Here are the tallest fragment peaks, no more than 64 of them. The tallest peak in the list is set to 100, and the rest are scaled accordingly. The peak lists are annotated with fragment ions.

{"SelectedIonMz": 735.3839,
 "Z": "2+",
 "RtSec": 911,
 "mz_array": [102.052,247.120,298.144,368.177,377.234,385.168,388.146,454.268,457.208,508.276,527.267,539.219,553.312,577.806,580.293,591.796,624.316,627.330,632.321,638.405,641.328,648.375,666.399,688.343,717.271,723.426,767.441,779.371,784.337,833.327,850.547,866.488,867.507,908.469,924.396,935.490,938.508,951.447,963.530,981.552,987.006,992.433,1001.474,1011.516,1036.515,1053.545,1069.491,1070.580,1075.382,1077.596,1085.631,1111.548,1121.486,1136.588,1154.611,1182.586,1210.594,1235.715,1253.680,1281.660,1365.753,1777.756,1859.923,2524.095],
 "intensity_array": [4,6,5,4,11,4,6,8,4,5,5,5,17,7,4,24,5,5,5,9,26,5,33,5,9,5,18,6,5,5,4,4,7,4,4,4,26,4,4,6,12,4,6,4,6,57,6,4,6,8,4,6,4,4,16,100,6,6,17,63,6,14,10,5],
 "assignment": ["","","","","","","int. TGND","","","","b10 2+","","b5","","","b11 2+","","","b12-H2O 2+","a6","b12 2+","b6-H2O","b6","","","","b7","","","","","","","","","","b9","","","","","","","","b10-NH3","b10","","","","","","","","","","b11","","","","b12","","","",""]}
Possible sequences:
  APREVLTGNDEVIG, high
Formula: C62H104N18O23
Calculated mass: 1468.7522 Da
Precursor error: +0.7 ppm
Share of listed intensity explained: 57%
Protein: V-type proton ATPase subunit S1 (ATP6AP1, Q15904)
Protein positions: 191-204
Taxon: Homo sapiens
Order taken from the database: A1-V5, G8-N9, I13-G14

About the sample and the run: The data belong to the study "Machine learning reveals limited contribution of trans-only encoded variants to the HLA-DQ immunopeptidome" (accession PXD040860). Sample origin: Homo sapiens. Note that the peptides were measured with no protease digestion. Instrument: TripleTOF 5600.